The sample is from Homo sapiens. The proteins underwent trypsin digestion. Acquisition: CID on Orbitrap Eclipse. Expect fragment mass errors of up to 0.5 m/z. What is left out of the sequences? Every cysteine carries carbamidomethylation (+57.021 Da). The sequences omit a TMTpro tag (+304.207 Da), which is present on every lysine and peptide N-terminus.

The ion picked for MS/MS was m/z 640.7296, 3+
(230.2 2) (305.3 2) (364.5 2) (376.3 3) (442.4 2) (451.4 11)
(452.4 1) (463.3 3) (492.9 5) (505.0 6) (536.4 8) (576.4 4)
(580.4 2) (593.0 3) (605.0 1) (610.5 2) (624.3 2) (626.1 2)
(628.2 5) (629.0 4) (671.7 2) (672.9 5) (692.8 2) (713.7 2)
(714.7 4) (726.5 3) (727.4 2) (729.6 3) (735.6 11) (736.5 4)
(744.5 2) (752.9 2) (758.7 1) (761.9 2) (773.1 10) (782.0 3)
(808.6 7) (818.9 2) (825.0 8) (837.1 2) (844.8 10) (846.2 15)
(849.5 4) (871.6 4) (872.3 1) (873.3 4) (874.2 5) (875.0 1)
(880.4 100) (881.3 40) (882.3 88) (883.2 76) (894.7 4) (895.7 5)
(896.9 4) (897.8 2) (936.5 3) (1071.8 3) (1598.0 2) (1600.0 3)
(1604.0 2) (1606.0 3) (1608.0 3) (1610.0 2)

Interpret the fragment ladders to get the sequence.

Neutral mass 1919.167 Da (precursor m/z 640.7296, 3+).

b ladder (N-terminus first), start = proton (1.007):
b1 376.3: +375.3 = A with the terminal +304.21
b2 463.3: +87.0 = S
b3 576.4: +113.1 = L/I
b4 736.5: +160.1 = C(+57.02)
b5 849.5: +113.0 = L/I
b6 936.5: +87.0 = S
Between the last b ion and the whole peptide (MH+ - H2O): 965.7 = a stretch that the mass alone does not identify

Reading, N- to C-terminus: ASLCLS{965.7} (unresolved stretches are given as masses). L stands for leucine or isoleucine, which have the same mass.

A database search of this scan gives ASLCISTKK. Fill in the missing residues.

- TK(tmtpro)K(tmtpro): calculated 965.652, observed 965.7
The whole peptide comes to 1919.170 Da, against 1919.167 measured.

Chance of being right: 99%
What each peak is: 376.3 = b1+; 442.4 = y2++; 451.4 = y1+; 452.4 = y1+ isotope; 463.3 = b2+; 492.9 = y3++; 536.4 = y4++; 576.4 = b3+; 593.0 = y5++; 672.9 = y6++; 726.5 = b8-H2O++; 729.6 = y7++; 735.6 = b8++; 736.5 = b4+; 773.1 = y8++; 849.5 = b5+; 936.5 = b6+; 1071.8 = y4+